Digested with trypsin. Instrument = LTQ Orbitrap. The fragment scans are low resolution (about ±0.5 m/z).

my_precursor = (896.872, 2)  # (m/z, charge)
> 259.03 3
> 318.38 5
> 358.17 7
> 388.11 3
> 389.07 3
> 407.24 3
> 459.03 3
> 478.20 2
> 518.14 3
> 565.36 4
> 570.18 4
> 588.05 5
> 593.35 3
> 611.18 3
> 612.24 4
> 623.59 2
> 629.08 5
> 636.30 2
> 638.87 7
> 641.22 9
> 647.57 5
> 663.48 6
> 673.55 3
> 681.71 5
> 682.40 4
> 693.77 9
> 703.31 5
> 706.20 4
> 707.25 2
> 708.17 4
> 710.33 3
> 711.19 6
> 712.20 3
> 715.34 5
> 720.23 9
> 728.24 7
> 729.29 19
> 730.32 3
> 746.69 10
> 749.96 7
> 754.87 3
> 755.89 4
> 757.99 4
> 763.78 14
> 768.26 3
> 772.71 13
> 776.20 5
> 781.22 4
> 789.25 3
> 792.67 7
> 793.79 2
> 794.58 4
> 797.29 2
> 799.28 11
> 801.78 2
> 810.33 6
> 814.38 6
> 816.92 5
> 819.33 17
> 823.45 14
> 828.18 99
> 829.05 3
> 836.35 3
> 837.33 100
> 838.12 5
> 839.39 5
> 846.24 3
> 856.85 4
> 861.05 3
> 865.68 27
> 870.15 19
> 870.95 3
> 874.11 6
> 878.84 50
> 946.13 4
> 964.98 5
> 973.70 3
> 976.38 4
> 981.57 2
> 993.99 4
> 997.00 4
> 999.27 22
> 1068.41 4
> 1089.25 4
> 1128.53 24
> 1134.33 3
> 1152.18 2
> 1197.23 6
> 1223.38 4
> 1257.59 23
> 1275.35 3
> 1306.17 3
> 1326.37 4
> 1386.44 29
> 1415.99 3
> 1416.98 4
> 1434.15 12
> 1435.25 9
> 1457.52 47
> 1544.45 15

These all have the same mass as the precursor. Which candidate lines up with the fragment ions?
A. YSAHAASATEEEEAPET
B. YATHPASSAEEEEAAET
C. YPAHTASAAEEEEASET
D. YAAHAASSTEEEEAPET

The answer is YPAHTASAAEEEEASET, option C. b and y ions matched to peaks: 4 for A, 10 for B, 21 for C and 3 for D.

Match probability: 99%
Peak assignments: 407.24 y(4) | 518.14 y(5)-H2O | 570.18 b(5) | 641.22 b(6) | 693.77 b(13)++ | 710.33 b(7)-H2O | 720.23 b(14)-H2O++ | 728.24 b(7) | 729.29 b(14)++ | 763.78 b(15)-H2O++ | 772.71 b(15)++ | 776.20 y(7)-H2O | 781.22 b(8)-H2O | 799.28 b(8) | 828.18 b(16)-H2O++ | 837.33 b(16)++ | 870.15 b(9) | 870.95 b(9) 13C | 976.38 y(9)-H2O | 999.27 b(10) | 1128.53 b(11) | 1134.33 y(11)-H2O | 1223.38 y(12) | 1257.59 b(12) | 1386.44 b(13) | 1457.52 b(14) | 1544.45 b(15)